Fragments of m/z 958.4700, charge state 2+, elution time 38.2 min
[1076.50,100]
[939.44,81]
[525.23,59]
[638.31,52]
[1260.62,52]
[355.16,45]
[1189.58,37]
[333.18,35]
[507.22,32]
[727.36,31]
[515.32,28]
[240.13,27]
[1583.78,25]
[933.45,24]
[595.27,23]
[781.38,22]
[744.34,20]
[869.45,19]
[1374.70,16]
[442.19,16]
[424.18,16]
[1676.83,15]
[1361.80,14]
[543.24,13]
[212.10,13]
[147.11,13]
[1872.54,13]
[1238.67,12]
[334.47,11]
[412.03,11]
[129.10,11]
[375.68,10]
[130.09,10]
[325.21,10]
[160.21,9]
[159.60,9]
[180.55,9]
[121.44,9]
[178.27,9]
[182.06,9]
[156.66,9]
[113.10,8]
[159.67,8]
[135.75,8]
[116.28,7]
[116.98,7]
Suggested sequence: [Delta:H(2)C(2)]-VNDSTIAIHGTSVFDGEK 90%
Monoisotopic mass: 1914.9323 Da; Error: -3.6 ppm; Share of listed intensity explained: 63%; Cleavages seen: 11 of 17; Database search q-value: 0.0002; Order not fixed by the main ion series: V1-N2, G10-V13, F14-D15, G16-E17
Ions assigned:
129.10  y1-18
130.09  y1-17
147.11  y1
240.13  b2
333.18  y3
355.16  b3
424.18  b4-18
442.19  b4
525.23  b5-18
543.24  b5
595.27  y5
638.31  b6-18
727.36  b7
939.44  y9
1076.50  y10
1189.58  y11
1260.62  y12
1583.78  b15

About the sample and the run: The sample is from Prevotella intermedia ATCC 25611 = DSM 20706. The sample: strain: ATCC 25611. Digest: trypsin. Analysis was carried out on Orbitrap Fusion Lumos.